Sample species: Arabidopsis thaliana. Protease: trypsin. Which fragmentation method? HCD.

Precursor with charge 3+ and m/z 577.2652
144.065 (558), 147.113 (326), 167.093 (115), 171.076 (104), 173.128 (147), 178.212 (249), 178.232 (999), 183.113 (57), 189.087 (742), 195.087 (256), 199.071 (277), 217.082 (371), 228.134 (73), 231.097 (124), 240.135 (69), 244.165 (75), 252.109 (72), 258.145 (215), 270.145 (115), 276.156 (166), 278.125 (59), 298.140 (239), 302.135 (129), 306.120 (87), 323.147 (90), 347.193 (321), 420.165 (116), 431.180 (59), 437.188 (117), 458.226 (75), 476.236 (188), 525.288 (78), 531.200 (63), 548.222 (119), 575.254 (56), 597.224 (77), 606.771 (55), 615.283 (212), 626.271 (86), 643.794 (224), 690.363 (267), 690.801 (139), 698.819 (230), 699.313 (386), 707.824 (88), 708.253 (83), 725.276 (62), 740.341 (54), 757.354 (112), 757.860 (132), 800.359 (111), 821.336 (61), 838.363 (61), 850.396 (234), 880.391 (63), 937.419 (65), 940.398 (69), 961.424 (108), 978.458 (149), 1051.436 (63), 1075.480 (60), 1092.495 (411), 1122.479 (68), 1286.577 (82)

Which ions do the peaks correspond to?
a2 189.087, y9 1092.495, y12-NH3 2+ 699.313, b2 217.082, y1 147.113, y3 347.193, b2-H2O 199.071, y6 690.363, internal GH 195.087, b3-H2O 298.140, y7 850.396, y12-H2O 2+ 698.819, y11 2+ 643.794, y2-H2O 258.145, y10 2+ 615.283, y4 476.236, y2 276.156, y8 978.458, y13 2+ isotope 757.860, internal TEA 302.135, internal TE 231.097, internal QGHN 437.188, internal GH-CO 167.093, y13 2+ 757.354, y8-NH3 961.424, internal QGH 323.147, y12 2+ 707.824, y11 1286.577, y4-H2O 458.226, internal VQ 228.134, internal HN 252.109, b8 880.391, y9-NH3 1075.480, internal TEAE 431.180, y10-NH3 2+ 606.771

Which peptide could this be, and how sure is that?
DTVQGHNQC(cam)ITEAEK
ID confidence: confident

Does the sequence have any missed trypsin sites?
Missed cleavages: none.

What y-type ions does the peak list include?
y1, y2, y3, y4, y6, y7, y8, y9, y10, y11, y12 and y13.